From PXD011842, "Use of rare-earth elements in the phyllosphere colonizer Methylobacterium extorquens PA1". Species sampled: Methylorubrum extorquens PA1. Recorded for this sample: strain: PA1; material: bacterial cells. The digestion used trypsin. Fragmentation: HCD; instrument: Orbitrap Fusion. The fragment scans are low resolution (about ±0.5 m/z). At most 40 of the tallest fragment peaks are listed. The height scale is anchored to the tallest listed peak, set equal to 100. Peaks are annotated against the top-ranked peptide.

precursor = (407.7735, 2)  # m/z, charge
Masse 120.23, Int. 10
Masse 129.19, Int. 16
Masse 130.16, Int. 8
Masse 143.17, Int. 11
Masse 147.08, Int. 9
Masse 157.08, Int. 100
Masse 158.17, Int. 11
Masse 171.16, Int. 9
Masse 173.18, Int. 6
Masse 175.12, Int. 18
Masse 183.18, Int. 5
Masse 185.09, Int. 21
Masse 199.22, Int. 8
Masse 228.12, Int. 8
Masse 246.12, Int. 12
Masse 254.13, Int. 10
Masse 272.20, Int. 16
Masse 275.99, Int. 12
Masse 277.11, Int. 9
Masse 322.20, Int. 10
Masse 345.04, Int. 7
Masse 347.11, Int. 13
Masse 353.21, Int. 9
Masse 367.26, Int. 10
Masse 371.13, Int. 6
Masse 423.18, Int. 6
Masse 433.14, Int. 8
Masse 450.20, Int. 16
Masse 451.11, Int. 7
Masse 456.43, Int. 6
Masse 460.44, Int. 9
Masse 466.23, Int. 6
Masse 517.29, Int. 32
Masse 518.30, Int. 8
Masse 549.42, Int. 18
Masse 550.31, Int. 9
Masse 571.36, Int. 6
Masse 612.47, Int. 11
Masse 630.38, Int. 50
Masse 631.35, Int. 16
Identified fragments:
mz,ion
157.08,a2
630.38,y6
517.29,y5
185.09,b2
450.20,b5-H2O
631.35,y6 13C
347.11,y3
246.12,y2
147.08,y1
518.30,y5 13C
228.12,y2-H2O
What it could be:
1. AIIGLTVK | almost certain
Calculated mass: 813.5324 Da
Error: +0.1 ppm
From protein: Thiamine-phosphate synthase (thiE, A0A2N9AJC4)
Residues: 120-127
Stretches of unproven order: A1-I2, G4-L5